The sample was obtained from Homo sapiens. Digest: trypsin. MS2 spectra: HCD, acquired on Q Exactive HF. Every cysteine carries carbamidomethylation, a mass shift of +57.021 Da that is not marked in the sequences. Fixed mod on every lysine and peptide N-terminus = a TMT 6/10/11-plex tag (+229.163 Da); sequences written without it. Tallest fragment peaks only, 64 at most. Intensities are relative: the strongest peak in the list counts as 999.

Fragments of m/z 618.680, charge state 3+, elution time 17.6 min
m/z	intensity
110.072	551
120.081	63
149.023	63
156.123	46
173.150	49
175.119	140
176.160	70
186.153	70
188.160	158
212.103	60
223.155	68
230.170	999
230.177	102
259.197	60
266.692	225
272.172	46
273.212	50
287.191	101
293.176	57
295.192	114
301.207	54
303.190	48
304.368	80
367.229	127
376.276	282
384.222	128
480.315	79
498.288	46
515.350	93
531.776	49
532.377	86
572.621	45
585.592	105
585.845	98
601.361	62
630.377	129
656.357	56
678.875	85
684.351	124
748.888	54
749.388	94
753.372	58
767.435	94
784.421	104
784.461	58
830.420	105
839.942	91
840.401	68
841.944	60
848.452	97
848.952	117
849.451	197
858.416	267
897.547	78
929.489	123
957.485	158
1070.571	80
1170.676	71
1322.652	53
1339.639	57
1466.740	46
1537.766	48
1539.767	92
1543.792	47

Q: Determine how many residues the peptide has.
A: A total of 13 residues.

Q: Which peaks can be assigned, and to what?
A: y1 +K at 376.28, y2 +R at 532.38, y2(2+) at 266.69, y4 +HD at 784.46, y5 +I at 897.55, y8 +SSV at 1170.68, y8(2+) at 585.85, y10(2+) +GE at 678.88, y12(2+) +PN at 784.42, b1 +G at 287.19, b3 +PN at 498.29, b5 +GE at 684.35, b7 +SS at 858.42, b8 +V at 957.49, b9 +I at 1070.57, b11 +HD at 1322.65, y2-NH3 at 515.35, y3-NH3 at 630.38, y4-NH3 at 767.44, y4-NH3(2+) at 384.22, b6-H2O at 753.37, b7-H2O at 840.40, a1 at 259.20, a5 at 656.36, a7 at 830.42, a8 at 929.49, internal PN at 212.10, Imm-H at 110.07, intact tag at 230.17

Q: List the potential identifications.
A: GPNGESSVIHDRK 99%

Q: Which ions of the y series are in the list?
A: y1, y2, y4, y5, y8, y10 and y12.

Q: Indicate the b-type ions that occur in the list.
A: b1, b3, b5, b7, b8, b9 and b11.

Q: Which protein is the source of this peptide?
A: Periplakin (PPL, O60437), residues 1702 to 1714.